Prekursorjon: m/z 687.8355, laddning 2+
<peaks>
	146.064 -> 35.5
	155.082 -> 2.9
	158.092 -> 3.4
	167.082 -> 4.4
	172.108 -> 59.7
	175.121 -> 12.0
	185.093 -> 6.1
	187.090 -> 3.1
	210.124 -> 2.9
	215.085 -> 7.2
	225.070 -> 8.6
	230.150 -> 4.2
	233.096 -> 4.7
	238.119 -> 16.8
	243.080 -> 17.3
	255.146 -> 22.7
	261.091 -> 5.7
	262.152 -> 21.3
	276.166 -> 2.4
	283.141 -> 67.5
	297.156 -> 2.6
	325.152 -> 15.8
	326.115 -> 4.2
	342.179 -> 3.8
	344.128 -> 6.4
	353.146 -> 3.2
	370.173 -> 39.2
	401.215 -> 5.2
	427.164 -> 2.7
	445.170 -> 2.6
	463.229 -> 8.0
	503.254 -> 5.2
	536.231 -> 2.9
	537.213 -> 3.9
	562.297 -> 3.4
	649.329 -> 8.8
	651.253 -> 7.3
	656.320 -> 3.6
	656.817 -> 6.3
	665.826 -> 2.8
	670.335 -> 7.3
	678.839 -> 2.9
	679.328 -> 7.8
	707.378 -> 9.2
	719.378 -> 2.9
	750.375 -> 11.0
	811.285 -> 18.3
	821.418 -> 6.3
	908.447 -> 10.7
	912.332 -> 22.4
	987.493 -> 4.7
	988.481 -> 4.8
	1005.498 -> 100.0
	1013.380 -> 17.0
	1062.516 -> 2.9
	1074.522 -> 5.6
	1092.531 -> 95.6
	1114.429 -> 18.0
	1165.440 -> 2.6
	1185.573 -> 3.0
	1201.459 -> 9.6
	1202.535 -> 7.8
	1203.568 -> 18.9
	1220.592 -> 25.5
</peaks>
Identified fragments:
y1	175.121
y2	262.152
y5	463.229
y6	562.297
y7	649.329
y8	750.375
y9	821.418
y10	908.447
y11	1005.498
y11++	503.254
y12	1092.531
y13	1220.592
b1	155.082
b2	283.141
b3	370.173
y1-NH3	158.092
y11-H2O	987.493
y11-NH3	988.481
y12-H2O	1074.522
y13-NH3	1203.568
b3-NH3	353.146
a2	255.146
a3	342.179
p-H2O++	678.839
p-NH3++	679.328
internal SP-H2O	167.082
internal SP	185.093
Putative peptide: (cam)-PQSPSATSVGSGSR
Confidence: 85%
Modified residues: carbamidomethylation on the N-terminus
Elemental formula: C54H91N19O23
Explained intensity: 59%
Bonds covered: 11 of 13
Protein: Protein transport protein Sec61 subunit beta (733070, Q2F5L5)
Position in protein: 2-15

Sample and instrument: Organism: Bombyx mori. Experimental condition: material: whole animal; time: pupa, day 3 post-pupation; stage: pupa. The digestion used trypsin. Peptides were fragmented with HCD and the spectra were recorded on Orbitrap Exploris 480.